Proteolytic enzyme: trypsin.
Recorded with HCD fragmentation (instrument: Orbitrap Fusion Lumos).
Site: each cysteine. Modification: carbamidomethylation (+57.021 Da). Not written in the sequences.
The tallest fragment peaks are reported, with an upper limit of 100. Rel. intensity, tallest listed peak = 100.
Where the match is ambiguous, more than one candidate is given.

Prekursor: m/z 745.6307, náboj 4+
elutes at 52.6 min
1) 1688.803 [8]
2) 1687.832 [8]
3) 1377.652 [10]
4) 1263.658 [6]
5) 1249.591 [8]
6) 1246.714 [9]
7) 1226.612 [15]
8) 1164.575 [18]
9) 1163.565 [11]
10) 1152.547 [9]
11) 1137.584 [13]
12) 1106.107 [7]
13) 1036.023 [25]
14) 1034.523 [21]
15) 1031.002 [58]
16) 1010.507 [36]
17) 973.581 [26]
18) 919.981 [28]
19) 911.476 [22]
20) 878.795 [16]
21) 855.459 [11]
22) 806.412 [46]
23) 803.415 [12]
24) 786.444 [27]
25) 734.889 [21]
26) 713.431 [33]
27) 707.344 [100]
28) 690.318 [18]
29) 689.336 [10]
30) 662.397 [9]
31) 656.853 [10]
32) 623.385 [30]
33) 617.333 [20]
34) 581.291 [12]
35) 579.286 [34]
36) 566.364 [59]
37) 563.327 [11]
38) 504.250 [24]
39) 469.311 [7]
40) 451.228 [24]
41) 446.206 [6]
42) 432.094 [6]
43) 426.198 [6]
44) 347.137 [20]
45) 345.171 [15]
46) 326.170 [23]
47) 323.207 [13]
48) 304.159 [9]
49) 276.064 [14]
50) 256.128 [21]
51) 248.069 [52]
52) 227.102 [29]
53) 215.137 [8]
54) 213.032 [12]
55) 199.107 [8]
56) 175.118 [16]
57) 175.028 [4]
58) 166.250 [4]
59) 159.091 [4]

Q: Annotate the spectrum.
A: y1 175.118 | y2 304.159 | y3 451.228 | y4 579.286 | y5 707.344 | y6 806.412 | y8 1034.523 | y9 1163.565 | y11 1377.652 | y11^2+ 689.336 | y14 1687.832 | y18^2+ 1036.023 | y24^3+ 911.476 | b2 248.069 | b3 347.137 | b4 446.206 | b9 1010.507 | b11 1164.575 | b19^2+ 1031.002 | y5-NH3 690.318 | y5-H2O^2+ 345.171 | internal-TP 199.107 | internal-TPG 256.128 | internal-PNVD 426.198

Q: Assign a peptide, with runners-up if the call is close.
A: {"SCVVINHVTPGKPNVDVEDLVQQFER": "99%"}

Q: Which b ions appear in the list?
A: b2, b3, b4, b9, b11 and b19.

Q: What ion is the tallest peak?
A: The peak at m/z 707.344 is assigned to y5, which represents the last 5 residues (QQFER), charge 1+.

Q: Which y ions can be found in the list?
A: y1, y2, y3, y4, y5, y6, y8, y9, y11, y14, y18 and y24.